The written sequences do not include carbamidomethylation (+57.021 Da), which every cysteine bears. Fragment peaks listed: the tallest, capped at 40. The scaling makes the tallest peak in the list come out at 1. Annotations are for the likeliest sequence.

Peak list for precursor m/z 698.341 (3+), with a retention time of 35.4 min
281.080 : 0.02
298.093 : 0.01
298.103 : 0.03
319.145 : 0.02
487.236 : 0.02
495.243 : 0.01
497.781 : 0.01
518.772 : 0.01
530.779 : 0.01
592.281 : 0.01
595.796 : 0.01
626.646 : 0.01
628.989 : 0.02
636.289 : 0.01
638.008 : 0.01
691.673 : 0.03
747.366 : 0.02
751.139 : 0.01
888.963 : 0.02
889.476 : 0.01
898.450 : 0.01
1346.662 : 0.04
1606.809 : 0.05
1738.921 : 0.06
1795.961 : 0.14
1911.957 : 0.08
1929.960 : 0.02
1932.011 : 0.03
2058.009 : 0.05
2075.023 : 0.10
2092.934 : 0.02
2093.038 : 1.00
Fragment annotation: 319.145 [y2], 487.236 [y4], 1738.921 [y16], 1795.961 [y17], 298.093 [b2], 636.289 [b6], 1346.662 [b13], 747.366 [b14²⁺], 1606.809 [b15], 1911.957 [b18], 889.476 [y17-H2O²⁺], 2093.038 [p]
Peptide: CHGPLANRQPGSAFLPAHY
ID confidence: high
Modified residues: only the fixed ones; Bonds covered: 8 of 18; Peptide ends: one end was not made by the enzyme; Order taken from the database: C1-H2, P4-A6, N7-A13, P16-A17

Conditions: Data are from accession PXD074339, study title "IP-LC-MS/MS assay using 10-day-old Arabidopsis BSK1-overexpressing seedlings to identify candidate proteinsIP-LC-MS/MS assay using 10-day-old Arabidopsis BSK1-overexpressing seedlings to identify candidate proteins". In terms of species, the sample is from Arabidopsis thaliana. Sample conditions: material: seedlings; time: 10 days; extract: anti-GFP immunoprecipitation. Proteolysis: trypsin. Instrument used: timsTOF Pro. Fragmentation used: CID.